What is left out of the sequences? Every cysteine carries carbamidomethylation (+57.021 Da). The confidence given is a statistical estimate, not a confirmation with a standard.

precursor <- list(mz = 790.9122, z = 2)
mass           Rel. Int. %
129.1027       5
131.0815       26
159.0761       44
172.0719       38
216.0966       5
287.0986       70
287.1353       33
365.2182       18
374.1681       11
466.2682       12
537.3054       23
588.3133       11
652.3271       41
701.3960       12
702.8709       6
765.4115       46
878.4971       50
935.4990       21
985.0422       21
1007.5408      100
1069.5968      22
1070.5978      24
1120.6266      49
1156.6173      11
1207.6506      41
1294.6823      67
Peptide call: SAQSSIELLDATFAK
Match probability: 99%
Theoretical neutral mass: 1579.8094 Da | Bond coverage: 11 of 14 | Precursor neutral mass: 1579.810 Da | Order taken from the database: S1-A2, F13-K15
Ions assigned: 129.1027 y1-H2O, 131.0815 a2, 159.0761 b2, 216.0966 int QS, 287.1353 b3, 365.2182 y3, 374.1681 b4, 466.2682 y4, 537.3054 y5, 652.3271 y6, 702.8709 y13-H2O(2+), 765.4115 y7, 878.4971 y8, 1007.5408 y9, 1120.6266 y10, 1207.6506 y11, 1294.6823 y12
Looks chimeric with: NGDIVAIDGVEKSPATVLADLNR (3+, m/z 789.75): 172.0719 b2, 287.0986 b3, 588.3133 y5, 701.3960 y6, 1069.5968 y10

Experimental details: Taxonomy: Pseudomonas putida KT2440. Sample conditions: strain: PaW85 (KT2440 isogenic); material: whole cells; genotype: wild type; medium: M9 glucose + casamino acids; time: mid-log phase. The protease here was trypsin. The instrument in this experiment was LTQ Orbitrap XL.